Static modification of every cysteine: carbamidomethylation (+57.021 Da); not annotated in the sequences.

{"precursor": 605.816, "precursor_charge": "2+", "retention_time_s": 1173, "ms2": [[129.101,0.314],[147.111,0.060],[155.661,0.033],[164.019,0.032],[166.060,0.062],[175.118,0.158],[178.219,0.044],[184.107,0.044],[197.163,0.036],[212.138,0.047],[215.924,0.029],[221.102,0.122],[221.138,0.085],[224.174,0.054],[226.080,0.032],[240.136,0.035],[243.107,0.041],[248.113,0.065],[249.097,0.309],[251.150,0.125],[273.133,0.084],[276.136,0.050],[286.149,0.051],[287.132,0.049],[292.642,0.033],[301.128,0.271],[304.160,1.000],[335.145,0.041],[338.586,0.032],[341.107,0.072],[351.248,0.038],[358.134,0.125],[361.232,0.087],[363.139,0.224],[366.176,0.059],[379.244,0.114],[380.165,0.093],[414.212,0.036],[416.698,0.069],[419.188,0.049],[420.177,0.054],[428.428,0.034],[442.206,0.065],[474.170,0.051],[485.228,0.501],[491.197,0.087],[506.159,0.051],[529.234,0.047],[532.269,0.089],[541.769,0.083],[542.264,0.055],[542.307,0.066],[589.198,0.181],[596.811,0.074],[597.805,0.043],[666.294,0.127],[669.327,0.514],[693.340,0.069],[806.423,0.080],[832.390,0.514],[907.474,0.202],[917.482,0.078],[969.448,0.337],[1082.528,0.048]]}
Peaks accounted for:
175.118  y1
304.160  y2
419.188  y3
532.269  y4
669.327  y5
832.390  y6
416.698  y6^2
969.448  y7
485.228  y7^2
1082.528  y8
541.769  y8^2
379.244  b3
542.307  b4
907.474  b7
286.149  y2-H2O
287.132  y2-NH3
224.174  b2-H2O
361.232  b3-H2O
351.248  a3
596.811  p-H2O^2
251.150  int. IH
273.133  int. HY-CO
301.128  int. HY
366.176  int. HID
414.212  int. IHY
529.234  int. YHID
Peptide: KIHYHIDER [almost certain, 99%]
Calculated monoisotopic mass: 1209.6255 Da
Bond coverage: 8 of 8
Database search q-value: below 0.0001
From protein: Transglutaminase (Fjoh_2833, A5FG08)
Species: Flavobacterium johnsoniae
Observed mass: 1209.617 Da

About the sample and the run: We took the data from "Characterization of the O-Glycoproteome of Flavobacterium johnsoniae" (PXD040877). The sample was obtained from Flavobacterium johnsoniae UW101. Protease: trypsin. Instrument = Orbitrap Fusion Lumos.